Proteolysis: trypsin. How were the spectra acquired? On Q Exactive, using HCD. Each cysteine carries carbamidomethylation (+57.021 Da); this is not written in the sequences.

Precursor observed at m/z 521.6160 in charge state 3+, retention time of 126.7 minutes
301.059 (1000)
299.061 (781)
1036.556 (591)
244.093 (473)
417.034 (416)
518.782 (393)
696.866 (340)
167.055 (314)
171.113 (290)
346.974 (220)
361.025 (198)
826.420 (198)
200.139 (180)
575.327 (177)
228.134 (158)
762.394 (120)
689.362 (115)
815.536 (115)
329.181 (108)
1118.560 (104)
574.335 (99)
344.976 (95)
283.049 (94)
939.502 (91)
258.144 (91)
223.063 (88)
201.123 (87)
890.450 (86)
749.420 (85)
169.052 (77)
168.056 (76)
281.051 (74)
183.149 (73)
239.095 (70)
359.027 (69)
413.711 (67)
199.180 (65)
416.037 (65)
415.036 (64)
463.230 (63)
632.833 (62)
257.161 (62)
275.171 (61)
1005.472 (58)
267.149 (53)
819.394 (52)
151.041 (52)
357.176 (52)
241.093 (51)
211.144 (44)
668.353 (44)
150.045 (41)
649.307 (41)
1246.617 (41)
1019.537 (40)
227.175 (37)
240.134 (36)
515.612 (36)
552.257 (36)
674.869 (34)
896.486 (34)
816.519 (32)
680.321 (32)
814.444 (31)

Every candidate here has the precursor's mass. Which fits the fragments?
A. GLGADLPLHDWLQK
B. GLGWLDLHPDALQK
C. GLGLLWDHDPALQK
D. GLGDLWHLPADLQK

GLGADLPLHDWLQK, listed as A. Matched b and y ion counts: 14 for A, 8 for B, 5 for C and 5 for D.

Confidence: almost certain, 99%
Marked peaks: 171.113 is b2, 200.139 is a3, 228.134 is b3, 244.093 is internal GAD, 257.161 is y2-H2O, 258.144 is y2-NH3, 275.171 is y2, 357.176 is internal LGAD, 413.711 is y6++, 463.230 is internal PLHD, 515.612 is parent-H2O+++, 518.782 is y8++, 552.257 is internal LHDW, 574.335 is y4, 575.327 is y9++, 632.833 is y10++, 649.307 is internal PLHDW, 668.353 is y11++, 689.362 is y5, 696.866 is y12++, 762.394 is internal PLHDWL, 826.420 is y6, 939.502 is y7, 1019.537 is y8-NH3, 1036.556 is y8